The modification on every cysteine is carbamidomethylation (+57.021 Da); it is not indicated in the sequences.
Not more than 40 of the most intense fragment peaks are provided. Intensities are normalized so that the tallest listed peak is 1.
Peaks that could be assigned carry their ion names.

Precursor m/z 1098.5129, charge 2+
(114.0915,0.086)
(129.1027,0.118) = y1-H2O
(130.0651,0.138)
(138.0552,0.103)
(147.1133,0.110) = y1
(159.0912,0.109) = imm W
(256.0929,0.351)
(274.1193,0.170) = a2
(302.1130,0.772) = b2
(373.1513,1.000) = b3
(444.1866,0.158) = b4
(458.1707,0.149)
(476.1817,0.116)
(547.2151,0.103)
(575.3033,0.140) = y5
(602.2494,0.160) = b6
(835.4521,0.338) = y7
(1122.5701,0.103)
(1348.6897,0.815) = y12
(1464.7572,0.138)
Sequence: DWAAGTMDPESSIFIEDAIK - 90%
Mods: none | Formula: C97H146N22O34S | Error: +0.9 ppm | Bonds covered: 8 of 19 | Protein match: Apolipoprotein L1 (APOL1, O14791)

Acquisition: The sample derives from Homo sapiens. Sample details: material: HDL from plasma; clinical group: hemodialysis, non-diabetic. Cleavage enzyme: trypsin. The instrument used was Q Exactive.